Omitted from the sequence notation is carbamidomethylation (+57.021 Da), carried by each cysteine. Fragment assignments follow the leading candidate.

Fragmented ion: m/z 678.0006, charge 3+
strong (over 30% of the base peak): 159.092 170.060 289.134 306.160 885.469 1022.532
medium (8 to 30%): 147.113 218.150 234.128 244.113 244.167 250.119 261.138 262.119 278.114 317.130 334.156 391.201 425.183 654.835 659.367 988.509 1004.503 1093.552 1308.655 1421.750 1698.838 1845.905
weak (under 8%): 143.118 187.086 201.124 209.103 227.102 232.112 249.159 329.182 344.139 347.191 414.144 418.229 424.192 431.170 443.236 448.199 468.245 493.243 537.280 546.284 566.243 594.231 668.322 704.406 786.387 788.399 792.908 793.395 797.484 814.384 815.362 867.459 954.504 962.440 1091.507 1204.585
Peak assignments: 147.113 [y1+]; 218.150 [y2+]; 347.191 [y3+]; 418.229 [y4+]; 546.284 [y5+]; 659.367 [y6+]; 885.469 [y8+]; 443.236 [y8++]; 1022.532 [y9+]; 1093.552 [y10+]; 1308.655 [y12+]; 654.835 [y12++]; 1421.750 [y13+]; 792.908 [y14++]; 1698.838 [y15+]; 1845.905 [y16+]; 334.156 [b2+]; 448.199 [b3+]; 201.124 [y2-NH3+]; 329.182 [y3-H2O+]; 867.459 [y8-H2O+]; 1004.503 [y9-H2O+]; 1204.585 [y11-NH3+]; 431.170 [b3-NH3+]; 594.231 [b4-NH3+]; 306.160 [a2+]; 209.103 [int AH]; 227.102 [int PE]; 250.119 [int NY-CO]; 262.119 [int FN]; 278.114 [int NY]; 391.201 [int NYI]; 424.192 [int SQAH]; 425.183 [int FNY]; 468.245 [int PEIQ]; 668.322 [int PEIQAE]; 159.092 [W immonium]
Hits:
#1 WFNYISQAHPEIQAEAK: almost certain, 99%
PTMs: none
Formula: C94H134N24O27
Monoisotopic mass: 2030.9850 Da
Error: -2.5 ppm
Cleavages seen: 14 of 16
Precursor neutral mass: 2030.980 Da

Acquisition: Sample species: Verticillium dahliae JR2. The sample: strain: JR2; material: mycelium; medium: potato dextrose medium; time: 72 h growth; extract: GFP-Trap affinity pull-down. Digestion was done with trypsin. The instrument used was Q Exactive HF. Processing: isotope clusters collapsed and converted to charge 1; other peaks left as measured.